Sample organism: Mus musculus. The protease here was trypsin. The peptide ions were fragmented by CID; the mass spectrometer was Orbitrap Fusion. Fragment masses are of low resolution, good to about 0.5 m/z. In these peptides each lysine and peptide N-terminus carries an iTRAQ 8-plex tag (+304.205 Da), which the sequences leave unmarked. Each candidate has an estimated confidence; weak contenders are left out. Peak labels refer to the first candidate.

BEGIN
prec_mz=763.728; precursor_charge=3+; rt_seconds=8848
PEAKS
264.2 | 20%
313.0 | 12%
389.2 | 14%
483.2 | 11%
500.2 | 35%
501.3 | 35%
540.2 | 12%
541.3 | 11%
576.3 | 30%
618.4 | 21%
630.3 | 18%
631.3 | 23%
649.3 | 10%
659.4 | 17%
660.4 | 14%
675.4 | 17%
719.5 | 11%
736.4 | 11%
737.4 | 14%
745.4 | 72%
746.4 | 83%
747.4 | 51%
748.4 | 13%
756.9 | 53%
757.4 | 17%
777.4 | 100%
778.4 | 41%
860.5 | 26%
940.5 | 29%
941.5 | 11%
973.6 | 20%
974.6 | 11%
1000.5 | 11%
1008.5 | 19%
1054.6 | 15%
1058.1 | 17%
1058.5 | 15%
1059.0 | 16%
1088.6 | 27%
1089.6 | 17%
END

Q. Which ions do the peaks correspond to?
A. 777.4 (y6), 756.9 (b10(2+)), 778.4 (y6 13C), 940.5 (y7), 1088.6 (b7), 860.5 (b5), 618.4 (b3), 973.6 (b6), 1008.5 (b14(2+)), 675.4 (b9(2+)), 1058.1 (b15(2+)), 1089.6 (b7 13C), 1054.6 (y8), 389.2 (y6(2+)), 719.5 (a4), 941.5 (y7 13C), 974.6 (b6 13C)

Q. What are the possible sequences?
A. EALELLDFNYPDQYVR
Confidence: confident

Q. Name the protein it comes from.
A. Phosphatidylinositol 4,5-bisphosphate 3-kinase catalytic subunit beta isoform (Pik3cb, Q8BTI9), residues 599 to 614.

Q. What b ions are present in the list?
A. b3, b5, b6, b7, b9, b10, b14 and b15.